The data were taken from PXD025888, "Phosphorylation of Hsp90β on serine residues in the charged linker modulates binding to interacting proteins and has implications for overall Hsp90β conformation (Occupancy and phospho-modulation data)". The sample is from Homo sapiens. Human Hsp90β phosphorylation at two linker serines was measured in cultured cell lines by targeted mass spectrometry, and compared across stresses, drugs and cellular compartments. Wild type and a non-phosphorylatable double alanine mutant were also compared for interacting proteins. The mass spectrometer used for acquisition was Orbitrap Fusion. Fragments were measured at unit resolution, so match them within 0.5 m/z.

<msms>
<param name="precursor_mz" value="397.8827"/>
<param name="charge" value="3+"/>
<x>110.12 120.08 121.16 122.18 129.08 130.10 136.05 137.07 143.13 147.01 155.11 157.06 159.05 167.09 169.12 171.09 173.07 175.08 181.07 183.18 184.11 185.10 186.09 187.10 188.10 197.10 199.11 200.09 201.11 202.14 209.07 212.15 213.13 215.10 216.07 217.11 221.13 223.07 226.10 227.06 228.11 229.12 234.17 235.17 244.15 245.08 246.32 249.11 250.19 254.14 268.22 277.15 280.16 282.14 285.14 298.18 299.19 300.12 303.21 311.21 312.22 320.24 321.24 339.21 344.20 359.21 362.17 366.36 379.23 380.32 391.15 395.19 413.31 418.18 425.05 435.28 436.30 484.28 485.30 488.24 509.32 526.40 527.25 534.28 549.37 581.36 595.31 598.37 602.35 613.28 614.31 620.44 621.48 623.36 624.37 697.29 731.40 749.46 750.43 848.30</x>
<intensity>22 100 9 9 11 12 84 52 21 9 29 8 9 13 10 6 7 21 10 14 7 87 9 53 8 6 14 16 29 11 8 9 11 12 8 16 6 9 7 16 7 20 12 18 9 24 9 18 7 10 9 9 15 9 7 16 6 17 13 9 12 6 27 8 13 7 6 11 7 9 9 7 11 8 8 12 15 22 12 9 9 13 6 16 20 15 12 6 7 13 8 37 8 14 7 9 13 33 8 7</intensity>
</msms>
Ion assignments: none made
Proposed peptide: none found
Precursor neutral mass: 1190.626 Da